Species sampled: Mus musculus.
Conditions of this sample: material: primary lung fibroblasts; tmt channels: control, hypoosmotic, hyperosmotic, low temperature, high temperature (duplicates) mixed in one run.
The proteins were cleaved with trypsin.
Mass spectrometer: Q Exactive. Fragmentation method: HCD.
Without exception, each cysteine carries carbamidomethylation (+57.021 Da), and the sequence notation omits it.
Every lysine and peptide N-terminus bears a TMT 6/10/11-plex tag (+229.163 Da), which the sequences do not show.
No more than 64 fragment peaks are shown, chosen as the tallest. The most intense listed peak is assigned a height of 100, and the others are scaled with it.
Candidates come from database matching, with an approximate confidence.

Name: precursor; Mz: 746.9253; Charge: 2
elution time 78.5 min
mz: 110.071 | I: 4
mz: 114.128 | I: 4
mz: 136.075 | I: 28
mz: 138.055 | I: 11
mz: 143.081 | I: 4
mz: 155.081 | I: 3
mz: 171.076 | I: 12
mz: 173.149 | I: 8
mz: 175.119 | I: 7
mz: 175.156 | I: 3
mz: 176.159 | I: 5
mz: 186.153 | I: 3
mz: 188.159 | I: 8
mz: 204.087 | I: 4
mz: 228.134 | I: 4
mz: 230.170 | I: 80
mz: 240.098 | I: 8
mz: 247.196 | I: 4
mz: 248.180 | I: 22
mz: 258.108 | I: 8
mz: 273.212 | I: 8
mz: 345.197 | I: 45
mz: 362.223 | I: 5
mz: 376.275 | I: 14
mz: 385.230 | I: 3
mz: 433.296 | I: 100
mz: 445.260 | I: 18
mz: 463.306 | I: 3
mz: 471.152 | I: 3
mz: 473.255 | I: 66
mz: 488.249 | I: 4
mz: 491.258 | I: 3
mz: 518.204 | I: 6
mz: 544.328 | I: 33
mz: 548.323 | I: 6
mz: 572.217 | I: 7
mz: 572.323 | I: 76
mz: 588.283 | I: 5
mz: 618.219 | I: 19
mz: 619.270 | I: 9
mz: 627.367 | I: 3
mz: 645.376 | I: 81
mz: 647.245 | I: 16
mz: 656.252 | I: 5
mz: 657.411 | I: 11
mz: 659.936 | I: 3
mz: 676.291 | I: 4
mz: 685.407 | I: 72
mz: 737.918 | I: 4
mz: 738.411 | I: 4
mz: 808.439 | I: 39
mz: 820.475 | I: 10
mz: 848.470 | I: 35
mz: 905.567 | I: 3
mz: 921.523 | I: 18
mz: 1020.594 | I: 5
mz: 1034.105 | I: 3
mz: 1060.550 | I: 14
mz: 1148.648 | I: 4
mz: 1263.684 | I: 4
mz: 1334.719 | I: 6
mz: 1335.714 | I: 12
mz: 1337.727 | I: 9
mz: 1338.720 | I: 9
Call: DQVIYPDGK
P(correct): 99%
Other contenders: n/a
Molecular formula: C62[13C]8H111N13[15N]2O20
Calculated monoisotopic mass: 1491.8339 Da
Error: +1.4 ppm
Intensity explained: 74%
Bond coverage: 8 of 8
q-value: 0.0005
Precursor neutral mass: 1491.836 Da
Stretches of unproven order: none
Matched peaks:
immonium Y	136.075
internal QV	228.134
whole tag	230.170
b1	345.197
y1	376.275
y2	433.296
a2	445.260
b2	473.255
a3	544.328
y3	548.323
b3	572.323
y4-H2O	627.367
y4	645.376
a4	657.411
b4	685.407
precursor-H2O++	737.918
precursor-NH3++	738.411
y5	808.439
a5	820.475
b5	848.470
y6	921.523
y7	1020.594
b7	1060.550
y8	1148.648